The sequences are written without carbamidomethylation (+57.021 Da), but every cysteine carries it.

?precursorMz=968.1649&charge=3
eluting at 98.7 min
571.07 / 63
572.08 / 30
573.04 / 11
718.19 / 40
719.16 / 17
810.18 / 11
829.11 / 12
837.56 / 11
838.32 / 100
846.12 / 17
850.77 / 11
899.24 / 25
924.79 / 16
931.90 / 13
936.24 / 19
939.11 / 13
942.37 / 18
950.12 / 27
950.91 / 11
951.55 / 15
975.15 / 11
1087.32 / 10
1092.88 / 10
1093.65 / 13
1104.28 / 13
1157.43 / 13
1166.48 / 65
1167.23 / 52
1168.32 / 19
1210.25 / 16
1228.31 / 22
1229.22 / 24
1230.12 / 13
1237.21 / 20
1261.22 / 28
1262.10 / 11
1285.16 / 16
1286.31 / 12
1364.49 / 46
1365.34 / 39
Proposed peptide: TATGVLGDLADTLGPSAGSMIQQFPLWR [90%]
Chemical formula: C129H204N34O40S | Monoisotopic mass: 2901.4695 Da | Precursor error: +1.2 ppm | Intensity explained: 50% | Bond coverage: 7 of 27 | Neutral mass: 2901.473 Da
Annotated peaks:
571.07 / 63 [y4]
572.08 / 30 [y4 13C]
573.04 / 11 [none]
718.19 / 40 [y5]
719.16 / 17 [y5 13C]
810.18 / 11 [b9-H2O]
829.11 / 12 [none]
837.56 / 11 [none]
838.32 / 100 [y15(2+)]
846.12 / 17 [y6]
850.77 / 11 [none]
899.24 / 25 [b10]
924.79 / 16 [none]
931.90 / 13 [none]
936.24 / 19 [none]
939.11 / 13 [none]
942.37 / 18 [none]
950.12 / 27 [none]
950.91 / 11 [none]
951.55 / 15 [none]
975.15 / 11 [none]
1087.32 / 10 [y8 or a12]
1092.88 / 10 [b23(2+)]
1093.65 / 13 [none]
1104.28 / 13 [none]
1157.43 / 13 [b24-H2O(2+)]
1166.48 / 65 [b24(2+)]
1167.23 / 52 [none]
1168.32 / 19 [none]
1210.25 / 16 [none]
1228.31 / 22 [none]
1229.22 / 24 [none]
1230.12 / 13 [none]
1237.21 / 20 [y23(2+)]
1261.22 / 28 [none]
1262.10 / 11 [none]
1285.16 / 16 [none]
1286.31 / 12 [none]
1364.49 / 46 [b27(2+)]
1365.34 / 39 [none]

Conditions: Digestion protease: trypsin. Fragmentation was carried out by CID. Fragments were measured at unit resolution, so match them within 0.5 m/z.